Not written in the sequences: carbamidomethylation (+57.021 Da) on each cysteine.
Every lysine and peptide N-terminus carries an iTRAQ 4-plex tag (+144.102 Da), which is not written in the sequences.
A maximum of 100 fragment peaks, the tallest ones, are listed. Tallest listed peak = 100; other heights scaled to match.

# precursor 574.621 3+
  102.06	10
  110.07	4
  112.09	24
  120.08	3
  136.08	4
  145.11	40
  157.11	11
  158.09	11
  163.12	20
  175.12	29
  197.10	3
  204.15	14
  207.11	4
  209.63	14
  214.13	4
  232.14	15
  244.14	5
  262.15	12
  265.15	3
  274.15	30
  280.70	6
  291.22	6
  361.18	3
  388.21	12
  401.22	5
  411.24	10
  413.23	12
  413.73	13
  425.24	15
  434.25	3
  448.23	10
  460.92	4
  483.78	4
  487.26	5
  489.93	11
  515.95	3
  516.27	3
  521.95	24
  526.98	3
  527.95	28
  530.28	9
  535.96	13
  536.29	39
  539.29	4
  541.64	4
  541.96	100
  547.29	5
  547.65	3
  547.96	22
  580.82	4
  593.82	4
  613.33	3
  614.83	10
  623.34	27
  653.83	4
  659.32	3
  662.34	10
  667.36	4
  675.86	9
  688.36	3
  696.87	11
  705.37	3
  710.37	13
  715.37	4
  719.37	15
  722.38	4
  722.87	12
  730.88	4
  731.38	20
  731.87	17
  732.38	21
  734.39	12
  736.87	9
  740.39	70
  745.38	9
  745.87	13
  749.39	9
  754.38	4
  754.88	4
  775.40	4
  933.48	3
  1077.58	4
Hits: {"SFS[+79.9663]KEVEERSR": "firm"}
PTMs: phosphorylation on S3
Molecular formula: C64[13C]6H117N20[15N]2O26P
Calculated monoisotopic mass: 1720.8389 Da
Cleavages seen: 6 of 10
Precursor neutral mass: 1720.841 Da
Identified fragments: 102.06 imm. E, 112.09 imm. R-NH3, 120.08 imm. F, 145.11 intact tag, 157.11 y(1)-H2O, 158.09 y(1)-NH3, 175.12 y(1), 204.15 a(1), 209.63 y(3)²⁺, 232.14 b(1), 244.14 y(2)-H2O, 262.15 y(2), 265.15 y(4)-H2O²⁺, 274.15 y(4)²⁺, 388.21 y(6)²⁺, 401.22 y(3)-NH3, 425.24 b(5)-H3PO4²⁺, 448.23 b(3)-H3PO4, 539.29 b(7)-H3PO4²⁺, 541.96 prec-H3PO4³⁺, 547.29 y(4), 623.34 y(9)-H3PO4²⁺, 659.32 y(5)-NH3, 696.87 y(10)-H3PO4²⁺, 775.40 y(6), 1077.58 b(7)-H3PO4

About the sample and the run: organism=Mus musculus. Conditions of this sample: material: primary astrocytes; extract: singly phosphorylated peptides; fraction: 2. Enzyme used for proteolysis: trypsin. Instrument of acquisition: Q Exactive.